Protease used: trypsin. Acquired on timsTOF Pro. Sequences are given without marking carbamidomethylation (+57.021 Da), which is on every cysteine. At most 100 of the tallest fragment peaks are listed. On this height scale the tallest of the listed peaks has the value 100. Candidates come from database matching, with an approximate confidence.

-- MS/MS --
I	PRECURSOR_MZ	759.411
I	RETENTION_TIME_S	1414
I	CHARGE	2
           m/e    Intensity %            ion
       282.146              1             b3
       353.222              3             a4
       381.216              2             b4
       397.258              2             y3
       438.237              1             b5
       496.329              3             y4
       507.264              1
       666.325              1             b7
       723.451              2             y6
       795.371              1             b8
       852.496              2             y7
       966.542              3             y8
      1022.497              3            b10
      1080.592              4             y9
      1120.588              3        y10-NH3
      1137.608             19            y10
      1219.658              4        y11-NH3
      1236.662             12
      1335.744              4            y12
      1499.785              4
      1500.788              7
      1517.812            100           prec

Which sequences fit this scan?
[Gln->pyro-Glu]-QAVVGNNENLVIHK, 0.99

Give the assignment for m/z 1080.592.
The peak at m/z 1080.592 is the ion y9, which here means the last 9 residues (NNENLVIHK), charge 1+.